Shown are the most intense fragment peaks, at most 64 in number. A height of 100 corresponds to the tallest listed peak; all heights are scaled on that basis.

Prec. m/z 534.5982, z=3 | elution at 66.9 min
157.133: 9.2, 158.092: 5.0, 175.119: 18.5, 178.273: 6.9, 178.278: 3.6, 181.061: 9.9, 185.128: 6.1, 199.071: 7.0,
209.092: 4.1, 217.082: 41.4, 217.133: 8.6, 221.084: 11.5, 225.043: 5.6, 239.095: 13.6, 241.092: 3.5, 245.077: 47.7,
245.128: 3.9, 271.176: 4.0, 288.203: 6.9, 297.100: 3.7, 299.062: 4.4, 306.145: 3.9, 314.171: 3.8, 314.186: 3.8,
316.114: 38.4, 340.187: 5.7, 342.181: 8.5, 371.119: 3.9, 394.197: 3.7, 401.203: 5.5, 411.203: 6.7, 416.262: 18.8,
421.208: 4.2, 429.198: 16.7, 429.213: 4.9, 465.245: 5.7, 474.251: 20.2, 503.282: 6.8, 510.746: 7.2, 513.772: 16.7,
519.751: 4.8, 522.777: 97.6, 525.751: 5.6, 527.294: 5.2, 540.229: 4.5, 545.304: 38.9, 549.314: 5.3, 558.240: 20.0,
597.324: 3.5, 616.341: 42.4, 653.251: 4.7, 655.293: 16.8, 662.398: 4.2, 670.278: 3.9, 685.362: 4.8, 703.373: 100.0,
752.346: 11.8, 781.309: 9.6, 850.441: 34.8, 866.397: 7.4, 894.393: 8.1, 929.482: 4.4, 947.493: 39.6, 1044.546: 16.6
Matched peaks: internal-AI-CO (157.133); y1-NH3 (158.092); y1 (175.119); internal-AI (185.128); a2 (217.082); internal-PF-CO (217.133); b2 (245.077); internal-PF (245.128); y2-NH3 (271.176); y2 (288.203); internal-FSA (306.145); internal-EAI (314.171); b3 (316.114); internal-IEP (340.187); internal-PPF (342.181); a4 (401.203); y3 (416.262); b4 (429.198); internal-PPFS (429.213); y8-H2O++ (465.245); y8++ (474.251); y9-H2O++ (513.772); y9++ (522.777); y4-H2O (527.294); b5-H2O (540.229); y4 (545.304); b5 (558.240); y5 (616.341); b6 (655.293); y6-H2O (685.362); y6 (703.373); b7 (752.346); y7 (850.441); y8-H2O (929.482); y8 (947.493); y9 (1044.546)
First choice: DEAIEPPFSAEQLR (very high)
Modified residues: none
Calculated mass: 1600.7733 Da
Precursor error: -0.3 ppm
Explained intensity: 82%
Bond coverage: 12 of 13
Species: Saccharomyces cerevisiae
Precursor neutral mass: 1600.773 Da
Order taken from the database: D1-E2

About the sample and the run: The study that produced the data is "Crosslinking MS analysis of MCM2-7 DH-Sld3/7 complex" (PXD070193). Sample species: Saccharomyces cerevisiae. Sample conditions: run type: fraction series; material: purified MCM2-7 double hexamer-Sld3/Sld7 protein complex; treatment: BS3 crosslinking; dose: 5 mM BS3; extract: tryptic peptides, size exclusion enriched crosslinked peptides; fraction: SEC fraction 10. The digestion used trypsin. The mass spectrometer was Orbitrap Fusion Lumos.